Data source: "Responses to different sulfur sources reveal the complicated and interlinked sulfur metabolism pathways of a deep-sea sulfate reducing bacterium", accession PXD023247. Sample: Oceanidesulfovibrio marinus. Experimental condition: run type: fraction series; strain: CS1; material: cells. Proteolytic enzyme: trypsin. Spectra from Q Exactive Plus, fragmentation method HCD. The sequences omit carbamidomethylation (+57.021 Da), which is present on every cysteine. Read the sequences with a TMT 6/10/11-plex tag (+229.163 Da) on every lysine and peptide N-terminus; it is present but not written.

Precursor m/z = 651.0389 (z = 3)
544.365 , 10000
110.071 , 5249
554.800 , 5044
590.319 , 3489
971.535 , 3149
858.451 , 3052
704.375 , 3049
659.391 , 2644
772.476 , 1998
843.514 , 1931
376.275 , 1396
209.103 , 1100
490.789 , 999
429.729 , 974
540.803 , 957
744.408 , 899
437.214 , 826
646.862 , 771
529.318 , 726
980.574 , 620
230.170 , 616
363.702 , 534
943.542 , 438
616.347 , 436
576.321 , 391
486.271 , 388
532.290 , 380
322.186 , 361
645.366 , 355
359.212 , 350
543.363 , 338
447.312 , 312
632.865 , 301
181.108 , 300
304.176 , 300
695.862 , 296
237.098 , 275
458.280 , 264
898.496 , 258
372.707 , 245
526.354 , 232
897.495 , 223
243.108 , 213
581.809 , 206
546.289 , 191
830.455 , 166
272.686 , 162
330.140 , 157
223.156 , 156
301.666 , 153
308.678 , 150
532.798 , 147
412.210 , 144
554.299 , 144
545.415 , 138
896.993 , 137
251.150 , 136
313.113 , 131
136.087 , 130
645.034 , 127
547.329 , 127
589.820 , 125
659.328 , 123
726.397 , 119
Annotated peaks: 376.275 -> y1 | 447.312 -> y2 | 544.365 -> y3 | 272.686 -> y3++ | 659.391 -> y4 | 772.476 -> y5 | 843.514 -> y6 | 980.574 -> y7 | 490.789 -> y7++ | 547.329 -> y8++ | 359.212 -> b1 | 458.280 -> b2 | 529.318 -> b3 | 616.347 -> b4 | 744.408 -> b5 | 858.451 -> b6 | 971.535 -> b7 | 554.800 -> b8++ | 590.319 -> b9++ | 646.862 -> b10++ | 704.375 -> b11++ | 526.354 -> y3-H2O | 726.397 -> b5-H2O | 546.289 -> b8-NH3++ | 581.809 -> b9-NH3++ | 695.862 -> b11-NH3++ | 830.455 -> a6 | 943.542 -> a7 | 645.034 -> parent-H2O+++ | 645.366 -> parent-NH3+++ | 181.108 -> HA-CO internal | 209.103 -> HA internal | 223.156 -> IH-CO internal | 243.108 -> QN internal | 251.150 -> IH internal | 322.186 -> IHA internal | 330.140 -> SQN internal | 437.214 -> HAID internal | 110.071 -> Imm-H | 230.170 -> whole tag
Putative peptide: EVASQNIHAIDPAK
Reliability: 99%
Could also be: -
PTMs: only the fixed ones
Calculated mass: 1950.0940 Da
Mass error: +0.4 ppm
Matched intensity: 88%
Cleavages seen: 13 of 13
Neutral mass: 1950.095 Da
Order not fixed by the main ion series: none